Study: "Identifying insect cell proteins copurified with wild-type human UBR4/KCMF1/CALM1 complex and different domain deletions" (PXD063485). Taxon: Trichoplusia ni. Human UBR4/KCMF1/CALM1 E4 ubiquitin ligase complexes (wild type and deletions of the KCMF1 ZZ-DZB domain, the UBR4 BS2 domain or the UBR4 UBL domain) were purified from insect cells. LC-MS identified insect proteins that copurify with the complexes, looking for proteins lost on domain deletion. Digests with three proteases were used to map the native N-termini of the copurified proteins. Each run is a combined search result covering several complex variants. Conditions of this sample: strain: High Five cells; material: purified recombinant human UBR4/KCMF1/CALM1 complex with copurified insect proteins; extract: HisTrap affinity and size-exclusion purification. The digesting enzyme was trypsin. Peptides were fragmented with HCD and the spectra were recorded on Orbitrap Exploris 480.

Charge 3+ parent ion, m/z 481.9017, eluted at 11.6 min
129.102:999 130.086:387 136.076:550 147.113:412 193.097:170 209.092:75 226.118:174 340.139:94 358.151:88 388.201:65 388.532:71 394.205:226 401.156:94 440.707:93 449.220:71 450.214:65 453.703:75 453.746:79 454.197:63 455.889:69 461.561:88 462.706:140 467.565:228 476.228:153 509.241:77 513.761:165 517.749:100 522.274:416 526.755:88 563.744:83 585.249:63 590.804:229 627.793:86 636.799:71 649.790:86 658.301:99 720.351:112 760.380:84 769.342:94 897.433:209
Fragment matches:
m/z 147.113: y1
m/z 453.746: y7²⁺
m/z 522.274: y8²⁺
m/z 590.804: y9²⁺
m/z 394.205: y9³⁺
m/z 401.156: b3
m/z 462.706: b7²⁺
m/z 585.249: b9²⁺
m/z 129.102: y1-H2O
m/z 130.086: y1-NH3
m/z 513.761: y8-NH3²⁺
m/z 453.703: b7-H2O²⁺
m/z 454.197: b7-NH3²⁺
m/z 476.228: precursor-NH3³⁺
m/z 136.076: Y immonium
Suggested sequence: (+43.01)-GYHHRTEMNKK
Confidence: very likely, 85%
PTMs: carbamylation on the N-terminus | Formula: C60H94N22O18S | Mass error: -0.3 ppm | Intensity explained: 61% | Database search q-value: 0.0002 | Protein: 60S ribosomal protein L3 (LOC113506956, A0A7E5WYP5) | Protein's organism: Trichoplusia ni | Stretches of unproven order: G1-Y2, R5-E7, M8-N9